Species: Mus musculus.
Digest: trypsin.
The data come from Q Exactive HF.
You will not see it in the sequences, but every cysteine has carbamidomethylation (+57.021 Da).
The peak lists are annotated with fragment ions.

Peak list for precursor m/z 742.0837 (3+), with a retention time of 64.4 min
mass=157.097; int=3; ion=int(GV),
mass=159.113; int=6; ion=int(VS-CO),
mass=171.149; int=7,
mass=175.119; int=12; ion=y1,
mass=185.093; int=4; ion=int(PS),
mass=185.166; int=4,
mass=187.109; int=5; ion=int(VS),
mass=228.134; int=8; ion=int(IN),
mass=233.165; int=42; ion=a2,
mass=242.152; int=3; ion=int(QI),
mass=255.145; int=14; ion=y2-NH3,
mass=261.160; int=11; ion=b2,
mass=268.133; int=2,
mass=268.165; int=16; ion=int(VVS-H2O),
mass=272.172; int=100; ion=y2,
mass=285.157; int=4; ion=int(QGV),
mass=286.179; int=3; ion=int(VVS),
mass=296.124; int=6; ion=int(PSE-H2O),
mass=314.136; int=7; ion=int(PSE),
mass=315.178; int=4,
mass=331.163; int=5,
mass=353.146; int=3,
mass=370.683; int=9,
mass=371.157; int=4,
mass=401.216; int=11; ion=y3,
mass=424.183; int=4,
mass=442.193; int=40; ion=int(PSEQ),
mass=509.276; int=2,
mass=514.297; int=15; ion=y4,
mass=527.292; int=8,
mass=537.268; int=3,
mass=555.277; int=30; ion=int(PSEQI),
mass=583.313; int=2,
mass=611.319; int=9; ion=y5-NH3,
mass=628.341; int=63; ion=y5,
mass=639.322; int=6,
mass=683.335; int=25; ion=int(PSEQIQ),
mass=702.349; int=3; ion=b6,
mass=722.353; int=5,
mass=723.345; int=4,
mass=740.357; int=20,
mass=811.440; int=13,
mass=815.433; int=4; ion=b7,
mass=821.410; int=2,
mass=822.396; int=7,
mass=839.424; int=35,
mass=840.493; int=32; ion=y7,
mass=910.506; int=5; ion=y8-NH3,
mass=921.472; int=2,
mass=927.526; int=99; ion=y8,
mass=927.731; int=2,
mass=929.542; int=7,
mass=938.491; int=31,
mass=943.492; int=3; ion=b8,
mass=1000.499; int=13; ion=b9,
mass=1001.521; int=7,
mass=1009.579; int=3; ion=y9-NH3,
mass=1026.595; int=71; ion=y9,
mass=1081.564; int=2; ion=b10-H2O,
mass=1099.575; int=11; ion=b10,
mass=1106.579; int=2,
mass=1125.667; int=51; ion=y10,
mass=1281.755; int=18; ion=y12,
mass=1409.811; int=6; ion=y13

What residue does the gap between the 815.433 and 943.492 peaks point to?
Peak-to-peak difference 128.059; matches glutamine (Q), residue mass 128.059.

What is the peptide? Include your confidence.
FLPSEQIQGVVVSVINLEPR
Probability: 0.99

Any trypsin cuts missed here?
No site was missed.

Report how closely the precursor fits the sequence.
The theoretical value, m/z 742.0827, yields a relative error of +1.3 ppm.

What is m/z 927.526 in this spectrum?
The peak at m/z 927.526 is the ion y8, which here means the last 8 residues (SVINLEPR), charge 1+.